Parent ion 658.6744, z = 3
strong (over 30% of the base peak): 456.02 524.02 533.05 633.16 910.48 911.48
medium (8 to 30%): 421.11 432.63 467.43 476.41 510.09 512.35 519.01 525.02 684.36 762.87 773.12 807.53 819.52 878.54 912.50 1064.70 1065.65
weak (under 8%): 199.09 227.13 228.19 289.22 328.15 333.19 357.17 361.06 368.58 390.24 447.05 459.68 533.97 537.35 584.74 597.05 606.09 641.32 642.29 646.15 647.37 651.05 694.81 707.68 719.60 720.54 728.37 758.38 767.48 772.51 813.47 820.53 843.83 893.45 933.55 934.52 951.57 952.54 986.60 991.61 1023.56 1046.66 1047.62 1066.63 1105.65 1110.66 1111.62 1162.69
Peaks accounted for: 289.22 (y2); 390.24 (y3); 537.35 (y4); 684.36 (y5); 813.47 (y6); 910.48 (y7); 456.02 (y7(2+)); 1023.56 (y8); 512.35 (y8(2+)); 1110.66 (y9); 432.63 (b7(2+)); 951.57 (b8); 476.41 (b8(2+)); 1064.70 (b9); 533.05 (b9(2+)); 646.15 (b11(2+)); 719.60 (b12(2+)); 893.45 (y7-NH3); 933.55 (b8-H2O); 467.43 (b8-H2O(2+)); 1046.66 (b9-H2O); 524.02 (b9-H2O(2+)); 911.48 (y7 iso1); 952.54 (b8 iso1); 1065.65 (b9 iso1); 1111.62 (y9 iso1)
First choice: IH(+57.02)SIEVQSLPEFFTNR
Confidence: 0.30
Next best: IHSIE(+57.02)VQSLPEFFTNR, 0.20; (+57.02)-IHSIEVQSLPEFFTNR, 0.20; something else, 0.30
The site of the modification is ambiguous.
Precursor neutral mass: 1973.001 Da

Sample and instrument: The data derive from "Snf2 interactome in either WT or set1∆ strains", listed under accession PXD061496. Sample origin: Saccharomyces cerevisiae. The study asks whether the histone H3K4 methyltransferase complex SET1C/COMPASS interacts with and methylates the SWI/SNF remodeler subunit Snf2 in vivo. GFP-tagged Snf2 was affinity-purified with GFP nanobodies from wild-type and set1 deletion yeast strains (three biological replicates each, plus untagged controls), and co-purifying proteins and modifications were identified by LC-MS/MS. Sample conditions: material: Snf2-GFP affinity purification; extract: GFP nanobody pull-down, in-gel trypsin digest. Proteolysis: trypsin. For these measurements the instrument was Orbitrap Fusion. Fragments were measured at unit resolution, so match them within 0.5 m/z.